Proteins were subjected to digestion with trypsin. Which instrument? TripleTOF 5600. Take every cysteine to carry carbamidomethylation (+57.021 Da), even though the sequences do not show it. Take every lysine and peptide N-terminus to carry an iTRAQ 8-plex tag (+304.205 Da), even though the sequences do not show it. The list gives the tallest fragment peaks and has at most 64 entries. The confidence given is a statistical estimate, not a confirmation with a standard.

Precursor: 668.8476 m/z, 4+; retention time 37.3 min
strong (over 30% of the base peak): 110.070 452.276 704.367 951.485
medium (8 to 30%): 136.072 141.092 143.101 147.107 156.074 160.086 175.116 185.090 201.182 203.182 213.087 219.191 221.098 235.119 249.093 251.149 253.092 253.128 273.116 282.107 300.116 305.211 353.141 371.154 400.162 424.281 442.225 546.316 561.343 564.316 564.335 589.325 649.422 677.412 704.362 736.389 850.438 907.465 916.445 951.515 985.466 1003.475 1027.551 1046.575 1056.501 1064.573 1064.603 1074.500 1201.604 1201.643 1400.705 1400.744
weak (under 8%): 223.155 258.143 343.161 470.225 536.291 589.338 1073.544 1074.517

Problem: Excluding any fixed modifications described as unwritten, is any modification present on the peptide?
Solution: No.

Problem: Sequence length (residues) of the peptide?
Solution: Residue count: 21.

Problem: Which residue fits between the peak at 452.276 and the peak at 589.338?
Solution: Delta = 137.062; match: histidine (H) (residue mass 137.059).

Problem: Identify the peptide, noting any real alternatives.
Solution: FHDPDSAVVAQHLTNTVFVDR
P(correct): 0.99

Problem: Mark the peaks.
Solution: 110.070 [H immonium], 175.116 [y1], 185.090 [DP-28 internal], 213.087 [DP internal], 223.155 [HL-28 internal], 251.149 [HL internal], 253.092 [HD internal], 258.143 [SAV internal], 273.116 [y2-17], 282.107 [PDS-18 internal], 300.116 [PDS internal], 305.211 [intact tag], 371.154 [PDSA internal], 424.281 [a1], 452.276 [b1], 470.225 [PDSAV internal], 536.291 [y4], 561.343 [a2], 589.338 [b2], 704.367 [b3], 736.389 [y6], 850.438 [y7], 916.445 [b5], 951.485 [y8], 985.466 [b6-18], 1003.475 [b6], 1046.575 [y9-18], 1056.501 [b7-18], 1064.573 [y9], 1074.517 [b7], 1201.643 [y10], 1400.744 [y12]

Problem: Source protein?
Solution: Serine and arginine-rich splicing factor 11 (Srsf11, E9Q6E5), residues 111 to 131.

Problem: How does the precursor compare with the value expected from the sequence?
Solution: Computed m/z 668.8488, giving -1.8 ppm error.

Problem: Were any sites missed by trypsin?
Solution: Missed cleavages: none.

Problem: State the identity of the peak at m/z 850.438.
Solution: You are looking at y7 at m/z 850.438, which corresponds to the last 7 residues (NTVFVDR), charge 1+.